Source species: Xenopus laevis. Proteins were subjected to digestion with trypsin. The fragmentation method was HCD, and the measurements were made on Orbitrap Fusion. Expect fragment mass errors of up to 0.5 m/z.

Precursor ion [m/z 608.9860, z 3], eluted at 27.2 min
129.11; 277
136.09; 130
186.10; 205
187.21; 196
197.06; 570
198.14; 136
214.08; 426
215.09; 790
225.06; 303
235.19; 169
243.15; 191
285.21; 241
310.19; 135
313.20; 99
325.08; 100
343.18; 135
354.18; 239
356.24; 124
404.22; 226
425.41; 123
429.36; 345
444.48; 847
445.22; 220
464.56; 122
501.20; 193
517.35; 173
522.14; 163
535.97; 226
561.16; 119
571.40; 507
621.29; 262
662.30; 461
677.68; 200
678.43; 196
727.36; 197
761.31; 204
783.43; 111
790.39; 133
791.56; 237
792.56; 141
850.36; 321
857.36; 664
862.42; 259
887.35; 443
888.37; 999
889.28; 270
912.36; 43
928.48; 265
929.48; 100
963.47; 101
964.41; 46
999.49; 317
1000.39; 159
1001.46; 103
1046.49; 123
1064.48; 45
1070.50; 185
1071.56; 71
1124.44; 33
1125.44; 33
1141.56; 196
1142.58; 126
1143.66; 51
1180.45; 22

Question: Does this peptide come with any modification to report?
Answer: Nope.

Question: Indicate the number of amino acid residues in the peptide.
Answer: Length: 17 residues.

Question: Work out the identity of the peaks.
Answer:
y4+ 517.35
y7+ 857.36
y7++ 429.36
y8+ 928.48
y8++ 464.56
y9+ 999.49
y10+ 1070.50
y10++ 535.97
y11+ 1141.56
y11++ 571.40
y12++ 621.29
y13++ 677.68
b2+ 243.15
b12+ 1180.45
y1-H2O+ 129.11
y11-NH3+ 1124.44
b2-H2O+ 225.06
b3-H2O+ 354.18
a2+ 215.09
y14++ or a7+ 727.36
y8+ M+1 929.48
y9+ M+1 1000.39
y10+ M+1 1071.56
y11+ M+1 1142.58

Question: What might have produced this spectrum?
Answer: ELEVNVAAAAPDKNQQK, probability 0.99

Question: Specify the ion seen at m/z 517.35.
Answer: m/z 517.35 is labelled y4+, which refers to the last 4 residues (NQQK), charge 1+.